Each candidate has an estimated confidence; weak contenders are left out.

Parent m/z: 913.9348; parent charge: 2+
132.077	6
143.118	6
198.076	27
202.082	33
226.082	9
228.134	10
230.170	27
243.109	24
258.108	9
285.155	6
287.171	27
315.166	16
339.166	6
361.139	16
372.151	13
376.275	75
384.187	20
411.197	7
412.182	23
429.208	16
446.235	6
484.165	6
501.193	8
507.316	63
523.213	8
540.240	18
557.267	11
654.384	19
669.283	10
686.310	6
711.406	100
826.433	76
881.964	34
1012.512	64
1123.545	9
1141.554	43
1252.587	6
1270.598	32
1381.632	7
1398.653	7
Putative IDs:
- SGGLNQEEWDGFMK(tmt) (almost certain, 99%)
Intensity explained: 84%
Bond coverage: 11 of 13
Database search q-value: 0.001
Neutral mass: 1825.855 Da
Order not fixed by the main ion series: S1-G3
Interpreted peaks:
202.082,b(3)
228.134,LN internal
230.170,tag ion
243.109,NQ internal
258.108,QE internal
285.155,GLN internal
287.171,a(4)
315.166,b(4)
372.151,NQE internal
376.275,y(1)
411.197,b(5)-H2O
412.182,b(5)-NH3
429.208,b(5)
501.193,NQEE internal
507.316,y(2)
540.240,b(6)-NH3
557.267,b(6)
654.384,y(3)
669.283,b(7)-NH3
686.310,b(7)
711.406,y(4)
826.433,y(5)
1012.512,y(6)
1123.545,y(7)-H2O
1141.554,y(7)
1252.587,y(8)-H2O
1270.598,y(8)
1381.632,y(9)-NH3
1398.653,y(9)

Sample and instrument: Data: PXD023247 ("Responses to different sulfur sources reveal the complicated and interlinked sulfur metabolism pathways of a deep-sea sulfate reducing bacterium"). Species sampled: Oceanidesulfovibrio marinus. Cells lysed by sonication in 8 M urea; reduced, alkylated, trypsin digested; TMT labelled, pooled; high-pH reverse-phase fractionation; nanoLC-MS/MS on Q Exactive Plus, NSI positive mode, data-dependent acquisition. Experimental condition: run type: fraction series; strain: CS1; material: cells. The protease here was trypsin. Instrument: Q Exactive Plus, HCD.